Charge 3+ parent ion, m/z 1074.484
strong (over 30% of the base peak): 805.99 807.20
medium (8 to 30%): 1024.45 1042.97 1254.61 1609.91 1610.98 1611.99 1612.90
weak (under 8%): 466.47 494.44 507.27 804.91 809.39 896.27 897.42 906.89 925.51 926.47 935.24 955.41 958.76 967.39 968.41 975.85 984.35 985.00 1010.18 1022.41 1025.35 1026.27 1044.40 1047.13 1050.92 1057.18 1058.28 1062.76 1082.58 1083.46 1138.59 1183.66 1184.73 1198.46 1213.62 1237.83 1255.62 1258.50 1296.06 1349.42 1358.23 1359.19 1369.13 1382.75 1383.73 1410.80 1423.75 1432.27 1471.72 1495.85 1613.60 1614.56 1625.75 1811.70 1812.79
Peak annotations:
y4 507.27
y7 809.39
y8 896.27
b6 925.51
b6 M+1 926.47
b15++ 935.24
y9 967.39
b16++ 984.35
b7 1024.45
b7 M+1 1025.35
b8 1138.59
y11 1183.66
y11 M+1 1184.73
y12 1254.61
y12 M+1 1255.62
b24++ 1358.23
y14 1410.80
b12 1625.75
b14 1811.70
b14 M+1 1812.79
ID: (tmt)-TYTGSWVNDEQDGEGVATDASGNMFQGR [90%]
Modified residues: a TMT 6/10/11-plex tag on the N-terminus
Calculated monoisotopic mass: 3220.4206 Da
Backbone bonds with an ion: 12 of 27
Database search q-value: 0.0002
Protein match: MORN motif protein (PAPYR_3775, A0ABQ8UNL6)
Location: 329-356
Precursor neutral mass: 3220.430 Da
Stretches of unproven order: T1-W6, D9-D12, G13-E14, T18-D19, G22-M24, F25-R28

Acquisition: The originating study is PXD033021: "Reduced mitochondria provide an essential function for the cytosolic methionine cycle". Sample source (organism): Paratrimastix pyriformis. Experimental condition: material: cells; tmt channels: differential centrifugation subcellular fractions (LOPIT). The protease here was trypsin. Acquired on Orbitrap Fusion with CID. Fragment masses are of low resolution, good to about 0.5 m/z.